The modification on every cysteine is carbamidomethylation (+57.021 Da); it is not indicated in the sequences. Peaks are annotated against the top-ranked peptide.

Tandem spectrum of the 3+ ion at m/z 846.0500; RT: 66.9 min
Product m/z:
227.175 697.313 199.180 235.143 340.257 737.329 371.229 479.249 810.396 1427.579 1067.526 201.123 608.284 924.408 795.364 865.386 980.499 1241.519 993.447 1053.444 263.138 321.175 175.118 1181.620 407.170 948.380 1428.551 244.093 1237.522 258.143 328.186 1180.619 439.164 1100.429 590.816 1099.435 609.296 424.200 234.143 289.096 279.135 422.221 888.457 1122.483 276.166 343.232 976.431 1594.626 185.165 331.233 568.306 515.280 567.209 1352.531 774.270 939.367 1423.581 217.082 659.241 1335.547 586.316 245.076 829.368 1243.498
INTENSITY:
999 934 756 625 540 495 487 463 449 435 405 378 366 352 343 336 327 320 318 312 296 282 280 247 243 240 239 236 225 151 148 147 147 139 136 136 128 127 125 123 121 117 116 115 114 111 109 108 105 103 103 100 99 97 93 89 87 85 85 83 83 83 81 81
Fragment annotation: {"b2": 227.175, "a2": 199.180, "b3": 340.257, "y7": 737.329, "y5": 479.249, "y6": 608.284, "y8": 865.386, "y9": 993.447, "y3": 321.175, "y18 2+": 948.380, "y11": 1237.522, "int LVD": 328.186, "y8-H2O 2+": 424.200, "y2": 234.143, "y4": 422.221, "y10": 1122.483, "y9-NH3": 976.431, "y15": 1594.626, "y12": 1352.531, "y18-H2O 2+": 939.367, "y13": 1423.581}
Ranking: {"ILLVDSPGM[Oxidation]GNADDEQQEEGTSSK": 0.99}
PTMs: oxidation on M9
Chemical formula: C102H166N28O45S
Calculated monoisotopic mass: 2535.1283 Da
Error: -0.0 ppm
From protein: General transcription factor 3C polypeptide 4 (GTF3C4, Q9UKN8)
Residues: 606-629
Protein's organism: Homo sapiens
Residues the ladder does not order: V4-S6, P7-M9, G10-N11, S23-K24

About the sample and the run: The sample comes from Homo sapiens. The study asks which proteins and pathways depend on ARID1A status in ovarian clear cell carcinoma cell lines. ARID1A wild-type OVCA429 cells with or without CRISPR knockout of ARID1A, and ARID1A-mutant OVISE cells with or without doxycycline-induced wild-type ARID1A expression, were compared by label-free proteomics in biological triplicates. The sample: material: cultured cells; medium: RPMI 1640 with 10% fetal calf serum. Protease: trypsin. Dissociation method: HCD.